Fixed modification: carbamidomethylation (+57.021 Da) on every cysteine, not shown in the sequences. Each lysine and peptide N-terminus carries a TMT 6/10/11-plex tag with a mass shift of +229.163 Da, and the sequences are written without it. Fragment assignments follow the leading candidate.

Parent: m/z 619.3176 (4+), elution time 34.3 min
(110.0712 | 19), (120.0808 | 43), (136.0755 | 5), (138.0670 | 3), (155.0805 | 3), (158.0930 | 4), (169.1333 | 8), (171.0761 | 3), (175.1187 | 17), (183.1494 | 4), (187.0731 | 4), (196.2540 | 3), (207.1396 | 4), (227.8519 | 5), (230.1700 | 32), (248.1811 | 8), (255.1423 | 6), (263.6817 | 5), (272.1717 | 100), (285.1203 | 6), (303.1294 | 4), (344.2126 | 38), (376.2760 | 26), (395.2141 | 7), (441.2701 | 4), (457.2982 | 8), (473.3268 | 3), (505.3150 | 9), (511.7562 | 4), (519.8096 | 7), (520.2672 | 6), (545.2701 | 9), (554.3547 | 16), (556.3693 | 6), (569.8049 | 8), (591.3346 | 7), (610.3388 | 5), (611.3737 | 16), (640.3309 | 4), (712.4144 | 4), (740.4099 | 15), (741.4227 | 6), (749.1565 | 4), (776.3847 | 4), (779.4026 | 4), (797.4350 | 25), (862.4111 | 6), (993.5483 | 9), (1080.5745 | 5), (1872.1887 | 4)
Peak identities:
- y1, 175.1187
- y2, 272.1717
- y5, 545.2701
- b1, 344.2126
- b2, 441.2701
- b3, 554.3547
- b4, 611.3737
- b5, 740.4099
- b6, 797.4350
- b8, 993.5483
- b9, 1080.5745
- y1-NH3, 158.0930
- y2-NH3, 255.1423
- a5, 712.4144
- internal GP, 155.0805
- internal GE, 187.0731
- internal SNT-H2O, 285.1203
- internal SNT, 303.1294
- F immonium, 120.0808
- whole tag, 230.1700
First choice: NPLGEGPVSNTVAFSTESADPR (prob. 0.90)
Modified residues: only the fixed ones
Formula: C103[13C]4H169N28[15N]O38
Theoretical neutral mass: 2473.2288 Da
Explained intensity: 65%
Cleavages seen: 11 of 21
Species: Homo sapiens
Order not fixed by the main ion series: P7-V8, N10-E17, S18-D20

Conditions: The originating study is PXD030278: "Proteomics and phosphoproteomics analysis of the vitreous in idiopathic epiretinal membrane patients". The analysed material came from Homo sapiens. Sample conditions: material: vitreous humor. Cleavage enzyme: trypsin. The measurements used Orbitrap Exploris 480 as the mass spectrometer and HCD for fragmentation.